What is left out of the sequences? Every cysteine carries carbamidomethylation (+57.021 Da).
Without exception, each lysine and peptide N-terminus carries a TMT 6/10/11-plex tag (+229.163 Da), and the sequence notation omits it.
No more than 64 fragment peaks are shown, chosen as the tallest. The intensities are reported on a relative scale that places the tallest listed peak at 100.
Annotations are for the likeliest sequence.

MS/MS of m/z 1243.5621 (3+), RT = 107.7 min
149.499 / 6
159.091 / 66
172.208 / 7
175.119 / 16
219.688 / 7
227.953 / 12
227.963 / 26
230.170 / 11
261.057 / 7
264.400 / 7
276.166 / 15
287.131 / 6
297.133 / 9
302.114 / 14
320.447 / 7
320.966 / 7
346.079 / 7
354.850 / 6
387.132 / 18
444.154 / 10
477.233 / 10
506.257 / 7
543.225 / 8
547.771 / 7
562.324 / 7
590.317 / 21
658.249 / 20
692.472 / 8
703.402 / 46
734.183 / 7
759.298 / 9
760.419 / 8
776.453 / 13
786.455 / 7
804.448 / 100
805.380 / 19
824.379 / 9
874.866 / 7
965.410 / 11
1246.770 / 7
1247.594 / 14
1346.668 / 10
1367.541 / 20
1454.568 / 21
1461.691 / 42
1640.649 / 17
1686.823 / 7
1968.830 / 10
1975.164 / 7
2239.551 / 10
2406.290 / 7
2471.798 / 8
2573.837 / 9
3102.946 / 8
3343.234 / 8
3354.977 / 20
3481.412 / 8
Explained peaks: 175.119: y1 +R, 276.166: y2 +T, 506.257: y4 +TE, 805.380: y7 +GQN, 965.410: y8 +C, 1367.541: y12, 1454.568: y13 +S, 1640.649: y14 +W, 1968.830: y17 +ISQ, 477.233: b2 +SC, 590.317: b3 +L, 703.402: b4 +L, 804.448: b5 +T, 1247.594: b9, 1346.668: b10 +V, 1461.691: b11 +D, 562.324: a3, 776.453: a5, 302.114: DW internal, 387.132: PCE internal, 444.154: PCEG internal, 543.225: PCEGV internal, 658.249: PCEGVD internal, 159.091: W immonium, 230.170: cleaved tag
Shortlist: {"SCLLTPCEGVDWIISQWSGCNACGQNTETR": "99%"}
Formula: C152[13C]4H243N44[15N]O53S4
Bond coverage: 16 of 29
Order taken from the database: S1-C2, P6-G9, W12-I13, I14-Q16, G19-A22, G24-N26, T27-E28

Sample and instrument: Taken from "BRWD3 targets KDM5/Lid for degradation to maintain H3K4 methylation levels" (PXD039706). The origin of the sample is Drosophila melanogaster. Protease: trypsin. MS2 spectra: HCD, acquired on Orbitrap Fusion.